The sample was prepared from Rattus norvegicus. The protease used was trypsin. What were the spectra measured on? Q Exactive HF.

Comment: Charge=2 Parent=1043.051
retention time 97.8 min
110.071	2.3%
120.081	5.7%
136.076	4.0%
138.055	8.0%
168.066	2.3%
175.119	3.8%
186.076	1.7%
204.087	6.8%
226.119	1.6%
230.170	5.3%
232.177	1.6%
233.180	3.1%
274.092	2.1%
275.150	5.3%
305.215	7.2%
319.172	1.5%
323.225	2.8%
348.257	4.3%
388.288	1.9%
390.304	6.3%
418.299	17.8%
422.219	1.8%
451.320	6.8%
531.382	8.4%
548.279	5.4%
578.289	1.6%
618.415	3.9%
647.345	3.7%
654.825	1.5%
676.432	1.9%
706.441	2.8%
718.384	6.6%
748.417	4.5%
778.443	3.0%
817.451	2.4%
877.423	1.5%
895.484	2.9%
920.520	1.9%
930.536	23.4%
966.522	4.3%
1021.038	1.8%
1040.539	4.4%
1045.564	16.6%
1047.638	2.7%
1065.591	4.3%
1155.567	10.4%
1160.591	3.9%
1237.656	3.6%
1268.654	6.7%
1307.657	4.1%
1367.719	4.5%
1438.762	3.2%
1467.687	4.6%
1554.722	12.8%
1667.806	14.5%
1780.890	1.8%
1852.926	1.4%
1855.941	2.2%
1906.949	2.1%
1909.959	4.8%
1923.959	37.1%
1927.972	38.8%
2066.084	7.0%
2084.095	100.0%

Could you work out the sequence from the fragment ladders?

The precursor ion at m/z 1043.051 carries charge 2+, so its neutral mass is 2084.087 Da.

Beginning at water plus a proton (19.018), read the y ions from the C-terminus:
y1 175.119: +156.101 = R
y3 319.172: +144.053 = a gap (could be G + S, in either order)
y? 548.279: +229.107 = a gap (could be Q + T, in either order)
y? 647.345: +99.066 = V
y? 718.384: +71.039 = A
y? 817.451: +99.067 = V
y? 930.536: +113.085 = L/I
y? 1045.564: +115.028 = D
y? 1160.591: +115.027 = D
y? 1307.657: +147.066 = F
y? 1467.687: +160.030 = C(+57.02)
y? 1554.722: +87.035 = S
y? 1667.806: +113.084 = L/I
Step from the final y ion to the whole peptide (MH+): 417.29 = L/I with the terminal +304.21

b series, reading in from the N-terminus, initial value a proton (1.007):
b1 418.299: +417.292 = L/I with the terminal +304.21
b2 531.382: +113.083 = L/I
b3 618.415: +87.033 = S
b4 778.443: +160.028 = C(+57.02)
b6 1040.539: +262.096 = a gap (could be D + F, or M + M, in either order)
b7 1155.567: +115.028 = D
b8 1268.654: +113.087 = L/I
b9 1367.719: +99.065 = V
b10 1438.762: +71.043 = A

Result: [TMTpro]-LLSC[Carbamidomethyl]FDDLVAV[gap 229.107][gap 144.053]R, incomplete where a mass is shown. Any L could be I.

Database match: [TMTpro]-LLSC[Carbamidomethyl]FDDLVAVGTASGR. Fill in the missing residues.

229.107 = GTA (calculated 229.106)
144.053 = SG (calculated 144.053)
Total: 2084.090 Da calculated, 2084.087 Da from the precursor.

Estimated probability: 99%
Fragment matches: 120.081: imm. F, 175.119: y1+, 305.215: whole tag, 319.172: y3+, 390.304: a1+, 418.299: b1+, 531.382: b2+, 548.279: y6+, 618.415: b3+, 647.345: y7+, 718.384: y8+, 778.443: b4+, 817.451: y9+, 930.536: y10+, 1040.539: b6+, 1045.564: y11+, 1155.567: b7+, 1160.591: y12+, 1268.654: b8+, 1307.657: y13+, 1367.719: b9+, 1438.762: b10+, 1467.687: y14+, 1554.722: y15+, 1667.806: y16+